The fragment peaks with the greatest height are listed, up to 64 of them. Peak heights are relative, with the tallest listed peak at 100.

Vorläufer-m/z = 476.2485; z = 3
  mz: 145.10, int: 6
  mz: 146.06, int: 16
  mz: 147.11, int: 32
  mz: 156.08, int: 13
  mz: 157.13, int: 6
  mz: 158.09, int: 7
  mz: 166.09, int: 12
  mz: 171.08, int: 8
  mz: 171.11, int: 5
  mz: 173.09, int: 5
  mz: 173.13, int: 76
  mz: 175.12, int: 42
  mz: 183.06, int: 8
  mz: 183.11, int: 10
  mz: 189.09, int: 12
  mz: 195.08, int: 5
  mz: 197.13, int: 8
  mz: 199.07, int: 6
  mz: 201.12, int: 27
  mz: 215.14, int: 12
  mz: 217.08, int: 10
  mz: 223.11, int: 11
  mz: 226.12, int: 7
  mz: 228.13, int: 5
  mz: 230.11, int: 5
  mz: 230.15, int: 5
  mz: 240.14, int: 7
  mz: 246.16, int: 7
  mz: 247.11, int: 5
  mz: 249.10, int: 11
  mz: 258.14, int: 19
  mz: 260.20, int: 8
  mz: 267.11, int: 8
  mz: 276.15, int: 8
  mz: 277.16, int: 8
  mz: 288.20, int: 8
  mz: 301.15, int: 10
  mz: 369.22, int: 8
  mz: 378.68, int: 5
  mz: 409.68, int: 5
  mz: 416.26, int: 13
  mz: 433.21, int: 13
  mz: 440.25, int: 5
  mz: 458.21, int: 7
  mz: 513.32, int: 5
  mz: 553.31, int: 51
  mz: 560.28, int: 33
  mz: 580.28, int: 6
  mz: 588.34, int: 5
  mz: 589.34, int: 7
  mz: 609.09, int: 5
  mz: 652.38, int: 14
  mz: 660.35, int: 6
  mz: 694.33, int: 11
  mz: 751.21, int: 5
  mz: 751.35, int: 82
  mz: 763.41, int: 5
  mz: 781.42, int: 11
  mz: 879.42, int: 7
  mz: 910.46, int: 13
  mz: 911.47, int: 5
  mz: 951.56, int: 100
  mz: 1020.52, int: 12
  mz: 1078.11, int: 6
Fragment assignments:
158.09	y1-NH3
173.13	a2
175.12	y1
183.11	b2-H2O
201.12	b2
277.16	y4²⁺
288.20	y2
416.26	y3
553.31	y4
652.38	y5
763.41	y6-H2O
781.42	y6
910.46	y7
1020.52	y8-H2O
Match: LSSTQEEVHQLR (high)
Theoretical neutral mass: 1425.7212 Da
Error: +1.7 ppm
Share of listed intensity explained: 33%
Backbone bonds with an ion: 8 of 11
Precursor neutral mass: 1425.724 Da
Order not shown by the fragments: L1-S2, S3-Q5

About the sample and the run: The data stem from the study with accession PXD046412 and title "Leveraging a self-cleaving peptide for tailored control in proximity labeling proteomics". Taxonomy: Homo sapiens. Experimental condition: material: cells; extract: streptavidin pull-down of biotinylated proteins. The protease here was trypsin. These spectra were measured on Q Exactive HF. The software merged each recognised isotope cluster into one peak at charge 1.